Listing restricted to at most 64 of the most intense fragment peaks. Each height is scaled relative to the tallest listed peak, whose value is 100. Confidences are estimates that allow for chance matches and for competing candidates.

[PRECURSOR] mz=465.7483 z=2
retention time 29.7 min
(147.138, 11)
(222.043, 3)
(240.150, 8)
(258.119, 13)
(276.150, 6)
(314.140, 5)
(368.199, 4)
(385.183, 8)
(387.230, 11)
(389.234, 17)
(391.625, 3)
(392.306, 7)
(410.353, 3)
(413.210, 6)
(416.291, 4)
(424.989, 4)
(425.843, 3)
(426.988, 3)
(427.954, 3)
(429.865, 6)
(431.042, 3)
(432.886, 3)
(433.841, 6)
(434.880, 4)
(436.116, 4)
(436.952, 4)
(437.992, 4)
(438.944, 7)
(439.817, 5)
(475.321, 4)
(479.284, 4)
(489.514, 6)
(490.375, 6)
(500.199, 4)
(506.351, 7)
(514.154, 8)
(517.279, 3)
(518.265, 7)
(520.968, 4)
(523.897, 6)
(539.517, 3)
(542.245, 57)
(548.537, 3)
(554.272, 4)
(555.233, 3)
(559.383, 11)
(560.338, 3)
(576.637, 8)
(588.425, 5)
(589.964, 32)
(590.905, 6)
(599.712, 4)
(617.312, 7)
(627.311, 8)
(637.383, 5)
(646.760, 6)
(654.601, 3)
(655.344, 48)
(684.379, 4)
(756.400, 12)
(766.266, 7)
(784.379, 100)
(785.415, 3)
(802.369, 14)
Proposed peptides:
1. [+27.9949]-ERVELEK, favoured
Precursor neutral mass: 929.482 Da
Peaks accounted for:
784.38 → b(6)
542.25 → b(4)
655.34 → b(5)
389.23 → y(3)
756.40 → y(6)-NH3
387.23 → y(6)++
518.27 → y(4)
276.15 → y(2)
413.21 → b(3)
314.14 → b(2)

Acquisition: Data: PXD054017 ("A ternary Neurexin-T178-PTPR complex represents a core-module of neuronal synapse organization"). Organisms in this study: Mus musculus and Rattus norvegicus. The sample: material: brain membrane fraction; treatment: affinity purification with anti-NXPH1; method: Orbitrap Elite, CID top10. Digest: trypsin. The spectra were recorded with CID fragmentation.